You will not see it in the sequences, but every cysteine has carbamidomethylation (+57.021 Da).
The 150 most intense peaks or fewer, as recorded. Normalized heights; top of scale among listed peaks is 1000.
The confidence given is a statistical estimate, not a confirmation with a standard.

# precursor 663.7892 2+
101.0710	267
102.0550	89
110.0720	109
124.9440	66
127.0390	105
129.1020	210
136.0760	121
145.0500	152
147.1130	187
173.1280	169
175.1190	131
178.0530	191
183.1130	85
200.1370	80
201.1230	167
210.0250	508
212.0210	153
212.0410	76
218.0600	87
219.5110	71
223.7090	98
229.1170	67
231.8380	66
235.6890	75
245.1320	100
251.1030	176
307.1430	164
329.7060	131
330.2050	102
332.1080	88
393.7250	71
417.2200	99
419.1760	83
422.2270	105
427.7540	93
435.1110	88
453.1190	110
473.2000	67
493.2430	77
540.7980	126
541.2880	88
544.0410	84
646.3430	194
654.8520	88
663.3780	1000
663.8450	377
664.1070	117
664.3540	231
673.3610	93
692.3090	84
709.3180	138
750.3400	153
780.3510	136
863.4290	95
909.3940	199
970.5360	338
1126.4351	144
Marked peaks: imm(E) = 102.06; y1-H2O = 129.10; y1 = 147.11; a2 = 173.13; b2-H2O = 183.11; b2 = 201.12; y2 = 307.14; y4 = 493.24; y6 = 709.32; y7 = 780.35; y8 = 909.39; y10 = 1126.44
Proposed sequence: LSGCEASESVCK
Confidence in the match: secure
Molecular formula: C51H87N15O22S2 | Intensity explained: 21%

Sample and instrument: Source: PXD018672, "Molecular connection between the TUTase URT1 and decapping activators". Species of origin: Arabidopsis thaliana. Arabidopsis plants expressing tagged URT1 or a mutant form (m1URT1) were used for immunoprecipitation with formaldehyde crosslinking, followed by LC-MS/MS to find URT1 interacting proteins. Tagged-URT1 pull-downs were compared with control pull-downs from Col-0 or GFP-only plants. Proteins were proteolysed with trypsin.